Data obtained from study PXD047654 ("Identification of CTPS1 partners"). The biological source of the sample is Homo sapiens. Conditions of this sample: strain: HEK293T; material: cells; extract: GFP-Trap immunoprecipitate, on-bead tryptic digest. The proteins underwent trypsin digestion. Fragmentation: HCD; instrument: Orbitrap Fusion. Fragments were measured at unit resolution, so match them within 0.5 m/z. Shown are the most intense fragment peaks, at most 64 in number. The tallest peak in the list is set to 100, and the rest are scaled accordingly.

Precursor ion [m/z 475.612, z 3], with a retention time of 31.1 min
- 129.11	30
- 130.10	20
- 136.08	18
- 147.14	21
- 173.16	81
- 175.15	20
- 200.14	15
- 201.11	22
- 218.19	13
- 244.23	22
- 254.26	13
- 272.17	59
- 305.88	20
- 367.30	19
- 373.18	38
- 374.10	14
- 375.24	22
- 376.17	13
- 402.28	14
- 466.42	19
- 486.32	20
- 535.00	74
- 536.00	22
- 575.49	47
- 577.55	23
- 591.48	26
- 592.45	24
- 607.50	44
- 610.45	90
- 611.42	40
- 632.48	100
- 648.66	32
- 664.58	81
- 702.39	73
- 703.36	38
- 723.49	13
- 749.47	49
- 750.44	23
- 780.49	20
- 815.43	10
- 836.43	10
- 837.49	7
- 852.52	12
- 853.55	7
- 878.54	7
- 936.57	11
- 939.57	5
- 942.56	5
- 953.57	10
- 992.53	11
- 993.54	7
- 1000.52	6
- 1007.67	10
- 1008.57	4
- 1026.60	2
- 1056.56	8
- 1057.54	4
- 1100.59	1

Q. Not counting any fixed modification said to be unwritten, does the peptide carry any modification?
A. None to report.

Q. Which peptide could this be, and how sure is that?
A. {"RTDISELPRIPK": "confident"}

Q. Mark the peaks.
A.
m/z 610.45: y5
m/z 535.00: b9(2+)
m/z 702.39: b6
m/z 575.49: y10-H2O(2+)
m/z 611.42: y5+i
m/z 703.36: b6+i
m/z 373.18: b3
m/z 129.11: a1 or y1-H2O
m/z 591.48: b10(2+)
m/z 244.23: y2
m/z 147.14: y1
m/z 305.88: y5(2+)
m/z 486.32: b4
m/z 723.49: y6
m/z 852.52: y7
m/z 815.43: b7
m/z 853.55: y7+i
m/z 939.57: y8

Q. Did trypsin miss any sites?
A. Yes, 2; the enzyme did not cut after R1 and R9.